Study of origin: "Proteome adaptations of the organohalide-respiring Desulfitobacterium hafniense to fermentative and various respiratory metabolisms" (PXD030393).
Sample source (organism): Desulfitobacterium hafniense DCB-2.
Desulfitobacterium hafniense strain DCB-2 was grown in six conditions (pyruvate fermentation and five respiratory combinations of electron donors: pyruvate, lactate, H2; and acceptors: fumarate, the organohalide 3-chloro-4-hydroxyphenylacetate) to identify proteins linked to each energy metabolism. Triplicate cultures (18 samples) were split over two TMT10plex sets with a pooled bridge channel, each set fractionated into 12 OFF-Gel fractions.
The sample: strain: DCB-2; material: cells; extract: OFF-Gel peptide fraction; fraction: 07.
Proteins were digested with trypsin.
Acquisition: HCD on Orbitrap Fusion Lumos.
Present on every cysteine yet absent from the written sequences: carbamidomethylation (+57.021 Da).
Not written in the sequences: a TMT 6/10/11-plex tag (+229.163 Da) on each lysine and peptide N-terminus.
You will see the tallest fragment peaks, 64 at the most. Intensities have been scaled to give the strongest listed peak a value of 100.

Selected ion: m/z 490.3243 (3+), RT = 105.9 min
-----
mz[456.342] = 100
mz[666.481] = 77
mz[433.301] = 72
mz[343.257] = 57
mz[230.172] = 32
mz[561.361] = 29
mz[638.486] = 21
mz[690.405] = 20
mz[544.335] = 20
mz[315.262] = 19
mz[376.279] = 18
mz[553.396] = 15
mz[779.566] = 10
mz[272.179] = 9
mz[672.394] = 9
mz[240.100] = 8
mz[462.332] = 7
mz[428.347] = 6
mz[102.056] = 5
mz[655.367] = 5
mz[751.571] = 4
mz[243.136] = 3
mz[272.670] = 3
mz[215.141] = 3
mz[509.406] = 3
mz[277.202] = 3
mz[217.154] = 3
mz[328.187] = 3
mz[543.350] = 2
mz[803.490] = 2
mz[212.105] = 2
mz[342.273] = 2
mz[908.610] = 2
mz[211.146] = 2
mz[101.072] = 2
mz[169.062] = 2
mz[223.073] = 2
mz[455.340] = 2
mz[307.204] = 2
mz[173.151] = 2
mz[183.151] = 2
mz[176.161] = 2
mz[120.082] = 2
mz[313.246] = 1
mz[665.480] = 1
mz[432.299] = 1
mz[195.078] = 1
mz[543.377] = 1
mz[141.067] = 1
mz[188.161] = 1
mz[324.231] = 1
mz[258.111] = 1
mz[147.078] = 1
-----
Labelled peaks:
101.07	immonium Q
102.06	immonium E
183.15	LP-CO internal
211.15	LP internal
215.14	IE-CO internal
217.15	y2++
230.17	intact tag
240.10	EQ-H2O internal
243.14	IE internal
258.11	EQ internal
272.67	y3-NH3++
315.26	a1
324.23	LPL internal
343.26	b1
376.28	y1
428.35	a2
433.30	y2
456.34	b2
543.35	y3-H2O
544.34	y3-NH3
553.40	b3
561.36	y3
638.49	a4
666.48	b4
672.39	y4-H2O
690.41	y4
751.57	a5
779.57	b5
803.49	y5
908.61	b6
Plausible peptides:
1. LLPLIEQGK (almost certain)
Mods: only the fixed ones | Precursor mass error: +5.5 ppm | Explained intensity: 91% | Backbone bonds with an ion: 8 of 8 | Source protein: Anti-sigma factor antagonist (Dhaf_4431, B8FVN4) | Position in protein: 32-40 | Neutral mass: 1467.951 Da | Order not shown by the fragments: none